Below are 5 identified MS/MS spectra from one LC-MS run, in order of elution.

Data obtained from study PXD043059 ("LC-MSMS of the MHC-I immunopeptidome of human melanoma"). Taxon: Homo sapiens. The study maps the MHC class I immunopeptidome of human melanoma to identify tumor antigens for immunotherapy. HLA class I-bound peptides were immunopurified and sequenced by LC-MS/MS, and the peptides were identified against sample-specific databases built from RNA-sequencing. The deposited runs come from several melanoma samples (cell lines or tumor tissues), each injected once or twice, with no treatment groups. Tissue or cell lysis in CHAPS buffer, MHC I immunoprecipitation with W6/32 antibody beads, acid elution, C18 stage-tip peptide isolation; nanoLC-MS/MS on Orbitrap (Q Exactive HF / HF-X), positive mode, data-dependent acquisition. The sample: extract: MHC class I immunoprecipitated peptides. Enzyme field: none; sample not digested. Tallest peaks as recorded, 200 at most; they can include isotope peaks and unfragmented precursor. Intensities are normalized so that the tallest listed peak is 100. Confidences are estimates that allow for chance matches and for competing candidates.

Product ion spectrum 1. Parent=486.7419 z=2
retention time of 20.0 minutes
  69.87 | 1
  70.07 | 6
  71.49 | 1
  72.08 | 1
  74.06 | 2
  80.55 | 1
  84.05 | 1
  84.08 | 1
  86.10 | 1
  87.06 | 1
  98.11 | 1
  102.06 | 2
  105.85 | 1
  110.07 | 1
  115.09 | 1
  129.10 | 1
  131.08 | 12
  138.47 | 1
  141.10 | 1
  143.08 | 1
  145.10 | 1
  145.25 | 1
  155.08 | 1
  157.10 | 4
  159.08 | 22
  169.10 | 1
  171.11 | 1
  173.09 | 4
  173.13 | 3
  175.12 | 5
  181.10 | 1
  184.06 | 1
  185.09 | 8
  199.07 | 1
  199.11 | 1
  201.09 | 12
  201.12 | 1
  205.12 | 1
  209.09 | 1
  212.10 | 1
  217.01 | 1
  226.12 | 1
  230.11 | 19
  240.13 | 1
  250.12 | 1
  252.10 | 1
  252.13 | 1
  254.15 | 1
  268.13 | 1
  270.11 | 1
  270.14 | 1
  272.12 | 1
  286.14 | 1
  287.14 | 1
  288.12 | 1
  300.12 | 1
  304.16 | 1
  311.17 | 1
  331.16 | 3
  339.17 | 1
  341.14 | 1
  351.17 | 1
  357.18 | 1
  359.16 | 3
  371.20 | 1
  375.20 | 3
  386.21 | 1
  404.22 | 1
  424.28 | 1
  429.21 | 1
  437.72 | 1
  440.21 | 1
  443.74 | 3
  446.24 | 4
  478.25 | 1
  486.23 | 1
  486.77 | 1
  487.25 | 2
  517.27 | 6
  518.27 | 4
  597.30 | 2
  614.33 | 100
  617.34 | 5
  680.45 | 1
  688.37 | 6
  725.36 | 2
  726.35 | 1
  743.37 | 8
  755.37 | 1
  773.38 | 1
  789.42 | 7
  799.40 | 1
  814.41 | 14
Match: SAAEPAAAER
Confidence in the match: firm
Monoisotopic mass: 971.4672 Da | Explained intensity: 76% | Bonds covered: 7 of 9 | Stretches of unproven order: S1-A2, P5-A6
Identified fragments:
614.33,y6
159.08,b2
230.11,b3
814.41,y8
131.08,a2
201.09,AE internal
743.37,y7
70.07,immonium P
175.12,y1
446.24,y4
173.09,AE-28 internal
359.16,b4
331.16,a4
375.20,y3
725.36,y7-18
597.30,y6-17
102.06,immonium E
143.08,AA internal
169.10,PA internal
84.05,immonium E-18
212.10,b3-18
341.14,b4-18
311.17,PAAA internal
141.10,PA-28 internal
272.12,AAE internal
240.13,PAA internal
115.09,AA-28 internal
440.21,PAAAE internal
429.21,y4-17
304.16,y2
287.14,y2-17

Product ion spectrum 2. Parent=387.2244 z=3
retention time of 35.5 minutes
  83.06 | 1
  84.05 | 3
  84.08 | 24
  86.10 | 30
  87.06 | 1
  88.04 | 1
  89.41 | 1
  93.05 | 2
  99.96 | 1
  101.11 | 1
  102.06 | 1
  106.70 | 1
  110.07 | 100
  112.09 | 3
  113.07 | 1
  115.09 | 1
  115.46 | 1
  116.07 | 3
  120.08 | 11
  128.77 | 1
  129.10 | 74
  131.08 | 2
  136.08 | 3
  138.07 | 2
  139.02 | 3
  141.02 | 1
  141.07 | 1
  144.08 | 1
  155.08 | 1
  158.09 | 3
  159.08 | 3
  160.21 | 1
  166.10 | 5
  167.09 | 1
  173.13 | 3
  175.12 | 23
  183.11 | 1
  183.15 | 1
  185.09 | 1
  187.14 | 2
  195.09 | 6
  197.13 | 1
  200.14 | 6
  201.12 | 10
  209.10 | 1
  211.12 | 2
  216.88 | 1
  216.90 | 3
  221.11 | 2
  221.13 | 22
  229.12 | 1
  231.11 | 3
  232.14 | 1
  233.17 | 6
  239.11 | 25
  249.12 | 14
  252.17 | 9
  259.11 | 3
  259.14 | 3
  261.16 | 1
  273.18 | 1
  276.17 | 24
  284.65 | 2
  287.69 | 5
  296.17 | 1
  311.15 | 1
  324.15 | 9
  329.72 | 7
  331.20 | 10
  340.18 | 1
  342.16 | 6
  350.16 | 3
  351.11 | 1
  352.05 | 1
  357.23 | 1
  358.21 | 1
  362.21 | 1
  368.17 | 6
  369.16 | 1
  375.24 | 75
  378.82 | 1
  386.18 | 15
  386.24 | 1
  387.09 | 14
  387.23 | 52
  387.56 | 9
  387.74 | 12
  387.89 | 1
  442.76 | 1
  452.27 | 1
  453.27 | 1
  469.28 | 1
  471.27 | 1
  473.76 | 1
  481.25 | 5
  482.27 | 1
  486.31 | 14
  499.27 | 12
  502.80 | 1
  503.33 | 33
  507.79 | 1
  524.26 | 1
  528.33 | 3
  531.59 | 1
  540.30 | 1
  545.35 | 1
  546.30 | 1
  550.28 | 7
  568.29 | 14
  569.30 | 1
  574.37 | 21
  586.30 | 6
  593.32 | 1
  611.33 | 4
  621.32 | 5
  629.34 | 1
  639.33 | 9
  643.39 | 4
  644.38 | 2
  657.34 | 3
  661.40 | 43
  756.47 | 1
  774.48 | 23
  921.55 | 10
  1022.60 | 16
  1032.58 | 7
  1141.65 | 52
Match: HTFLSAKVTR
Confidence in the match: firm
Monoisotopic mass: 1158.6509 Da | Explained intensity: 65% | Bonds covered: 9 of 9 | Stretches of unproven order: none
Identified fragments:
110.07,immonium H
375.24,y3
661.40,y6
503.33,y4
86.10,immonium L/I
239.11,b2
84.08,immonium K-17
276.17,y2
175.12,y1
774.48,y7
221.13,TF-28 internal
574.37,y5
1022.60,y9
486.31,y4-17
249.12,TF internal
568.29,b5-18
499.27,b4
120.08,immonium F
331.20,y6^2
921.55,y8
201.12,LS internal
252.17,y4^2
639.33,b6-18
586.30,b5
368.17,b3-18
200.14,AK internal
233.17,FL-28 internal
481.25,b4-18
287.69,y5^2
643.39,y6-18
259.14,y2-17
173.13,LS-28 internal
159.08,SA internal
112.09,immonium R-17
231.11,TF-18 internal
158.09,y1-17
657.34,b6
131.08,SA-28 internal
284.65,b5-18^2
644.38,y6-17
211.12,a2
221.11,b2-18
471.27,a4
358.21,y3-17
629.34,a6
756.47,y7-18
502.80,y9-18^2
183.11,LS-18 internal
357.23,y3-18
452.27,y8-18^2
386.24,SAKV internal
442.76,b8^2
362.21,TFL internal
261.16,FL internal
141.07,SA-18 internal
101.11,immonium K

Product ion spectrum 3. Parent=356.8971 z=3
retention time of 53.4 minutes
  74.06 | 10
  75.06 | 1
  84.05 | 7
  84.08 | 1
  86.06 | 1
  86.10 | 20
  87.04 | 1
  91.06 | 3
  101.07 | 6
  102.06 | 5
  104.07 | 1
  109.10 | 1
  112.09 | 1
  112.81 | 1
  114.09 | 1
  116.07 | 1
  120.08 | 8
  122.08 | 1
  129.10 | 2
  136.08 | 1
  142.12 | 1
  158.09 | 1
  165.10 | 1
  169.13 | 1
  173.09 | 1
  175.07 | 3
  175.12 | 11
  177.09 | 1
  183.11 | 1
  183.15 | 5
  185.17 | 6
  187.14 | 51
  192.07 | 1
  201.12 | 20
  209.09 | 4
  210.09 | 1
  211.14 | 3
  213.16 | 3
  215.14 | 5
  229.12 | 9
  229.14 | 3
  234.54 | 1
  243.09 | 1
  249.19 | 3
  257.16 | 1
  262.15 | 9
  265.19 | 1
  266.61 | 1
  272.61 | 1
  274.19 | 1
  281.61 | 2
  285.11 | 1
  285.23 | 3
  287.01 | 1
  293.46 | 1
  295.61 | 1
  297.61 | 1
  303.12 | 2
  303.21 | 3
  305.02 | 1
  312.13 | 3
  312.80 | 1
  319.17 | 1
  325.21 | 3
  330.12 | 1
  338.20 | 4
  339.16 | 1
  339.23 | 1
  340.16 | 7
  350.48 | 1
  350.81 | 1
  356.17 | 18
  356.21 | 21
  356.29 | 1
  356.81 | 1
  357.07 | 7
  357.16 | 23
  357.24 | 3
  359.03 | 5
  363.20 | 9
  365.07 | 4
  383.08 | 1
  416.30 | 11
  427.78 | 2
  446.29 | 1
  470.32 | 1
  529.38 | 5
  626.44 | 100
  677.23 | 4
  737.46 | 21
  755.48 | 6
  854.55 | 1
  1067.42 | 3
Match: TLVEPILKR
Confidence in the match: firm
Monoisotopic mass: 1067.6703 Da | Explained intensity: 57% | Bonds covered: 7 of 8 | Stretches of unproven order: T1-L2
Identified fragments:
626.44,y5
187.14,a2
201.12,VE-28 internal
86.10,immonium L/I
416.30,y3
175.12,y1
74.06,a1
229.12,VE internal
84.05,immonium E-18
185.17,LV-28 internal
755.48,y6
183.15,PI-28 internal
102.06,immonium E
215.14,b2
529.38,y4
211.14,PI internal
303.21,y2
213.16,LV internal
427.78,y7^2
265.19,y4^2
84.08,immonium K-17
158.09,y1-17
854.55,y7
112.09,immonium R-17
75.06,a1 13C

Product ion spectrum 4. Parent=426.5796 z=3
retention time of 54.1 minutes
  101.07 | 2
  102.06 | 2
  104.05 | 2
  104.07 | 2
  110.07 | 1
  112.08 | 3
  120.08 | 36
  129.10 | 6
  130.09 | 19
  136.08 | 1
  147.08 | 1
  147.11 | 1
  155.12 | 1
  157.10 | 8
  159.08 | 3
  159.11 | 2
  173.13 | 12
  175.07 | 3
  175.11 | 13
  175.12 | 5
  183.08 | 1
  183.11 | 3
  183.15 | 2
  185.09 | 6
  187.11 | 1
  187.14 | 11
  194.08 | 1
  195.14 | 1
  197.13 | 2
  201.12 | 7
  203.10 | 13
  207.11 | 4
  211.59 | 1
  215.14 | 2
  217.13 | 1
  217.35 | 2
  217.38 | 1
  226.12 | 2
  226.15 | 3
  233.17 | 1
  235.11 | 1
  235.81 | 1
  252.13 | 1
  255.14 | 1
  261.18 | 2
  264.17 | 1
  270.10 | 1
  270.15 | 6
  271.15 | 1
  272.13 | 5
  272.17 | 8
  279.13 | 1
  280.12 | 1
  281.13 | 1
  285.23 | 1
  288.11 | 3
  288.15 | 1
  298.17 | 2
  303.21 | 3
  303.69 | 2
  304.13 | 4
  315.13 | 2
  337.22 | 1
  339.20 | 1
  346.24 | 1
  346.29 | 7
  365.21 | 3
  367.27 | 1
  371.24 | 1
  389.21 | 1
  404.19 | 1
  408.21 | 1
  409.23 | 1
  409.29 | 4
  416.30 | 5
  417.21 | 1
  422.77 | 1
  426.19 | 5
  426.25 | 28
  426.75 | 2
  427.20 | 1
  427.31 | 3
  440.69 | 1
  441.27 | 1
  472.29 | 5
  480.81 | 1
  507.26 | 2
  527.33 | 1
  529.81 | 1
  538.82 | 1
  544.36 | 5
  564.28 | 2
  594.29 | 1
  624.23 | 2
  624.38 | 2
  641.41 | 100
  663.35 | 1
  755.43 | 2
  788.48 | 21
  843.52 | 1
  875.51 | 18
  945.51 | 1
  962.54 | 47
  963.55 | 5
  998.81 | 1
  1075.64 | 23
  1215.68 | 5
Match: TTISSFPQLKR
Confidence in the match: firm
Monoisotopic mass: 1276.7139 Da | Explained intensity: 66% | Bonds covered: 9 of 10 | Stretches of unproven order: none
Identified fragments:
641.41,y5
962.54,y8
120.08,immonium F
1075.64,y9
788.48,y6
875.51,y7
175.11,a2
203.10,b2
173.13,IS-28 internal
187.14,TI-28 internal
201.12,IS internal
270.15,ISS-18 internal
185.09,b2-18
416.30,y3
544.36,y4
175.12,y1
207.11,SF-28 internal
303.21,y2
183.11,IS-18 internal
175.07,SS internal
101.07,immonium Q
215.14,TI internal
624.38,y5-17
298.17,b3-18
197.13,TI-18 internal
226.12,PQ internal
147.08,SS-28 internal
945.51,y8-17
339.20,PQL internal
288.15,ISS internal
529.81,y9-17^2
527.33,y4-17
235.11,SF internal
264.17,y4-17^2
271.15,ISS-18 internal 13C

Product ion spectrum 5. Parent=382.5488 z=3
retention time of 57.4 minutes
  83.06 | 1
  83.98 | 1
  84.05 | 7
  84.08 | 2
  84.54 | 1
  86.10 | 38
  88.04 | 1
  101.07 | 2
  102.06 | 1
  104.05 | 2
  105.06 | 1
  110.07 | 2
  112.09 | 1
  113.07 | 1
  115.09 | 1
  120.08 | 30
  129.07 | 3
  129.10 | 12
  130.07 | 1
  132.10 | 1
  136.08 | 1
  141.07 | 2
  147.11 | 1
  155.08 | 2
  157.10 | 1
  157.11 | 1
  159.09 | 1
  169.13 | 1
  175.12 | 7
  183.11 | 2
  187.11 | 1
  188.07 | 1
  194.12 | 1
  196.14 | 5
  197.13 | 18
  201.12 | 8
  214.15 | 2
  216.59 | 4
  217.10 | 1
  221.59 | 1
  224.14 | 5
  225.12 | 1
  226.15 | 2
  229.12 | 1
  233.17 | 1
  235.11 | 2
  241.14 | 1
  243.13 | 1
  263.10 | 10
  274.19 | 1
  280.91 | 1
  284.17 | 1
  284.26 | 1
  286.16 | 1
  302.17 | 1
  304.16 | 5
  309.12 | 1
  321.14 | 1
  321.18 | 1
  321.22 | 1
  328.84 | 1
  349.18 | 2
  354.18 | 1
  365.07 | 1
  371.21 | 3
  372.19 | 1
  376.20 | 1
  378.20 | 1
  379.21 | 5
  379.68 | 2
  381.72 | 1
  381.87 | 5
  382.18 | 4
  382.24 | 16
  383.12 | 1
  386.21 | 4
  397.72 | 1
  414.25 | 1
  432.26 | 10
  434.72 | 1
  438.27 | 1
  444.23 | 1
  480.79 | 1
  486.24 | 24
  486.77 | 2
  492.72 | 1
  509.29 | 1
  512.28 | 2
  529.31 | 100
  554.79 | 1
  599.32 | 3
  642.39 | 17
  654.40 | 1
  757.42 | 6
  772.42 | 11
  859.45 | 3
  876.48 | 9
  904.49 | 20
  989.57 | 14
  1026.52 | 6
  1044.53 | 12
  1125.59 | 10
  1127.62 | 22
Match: QLFDIPKER
Confidence in the match: firm
Monoisotopic mass: 1144.6241 Da | Explained intensity: 61% | Bonds covered: 8 of 8 | Stretches of unproven order: none
Identified fragments:
529.31,y4
86.10,immonium L/I
120.08,immonium F
486.24,b4-18
904.49,y7
642.39,y5
432.26,y3
263.10,FD internal
201.12,DI-28 internal
175.12,y1
84.05,immonium E-18
757.42,y6
379.21,y6^2
224.14,b2-18
304.16,y2
599.32,b5-18
371.21,b3-18
214.15,a2
235.11,FD-28 internal
226.15,PK internal
512.28,y4-17
84.08,immonium K-17
101.07,a1
112.09,immonium R-17
372.19,b3-17
102.06,immonium E
225.12,b2-17
88.04,immonium D
229.12,DI internal
509.29,y8^2
444.23,y7-17^2
302.17,y7^3
157.11,y1-18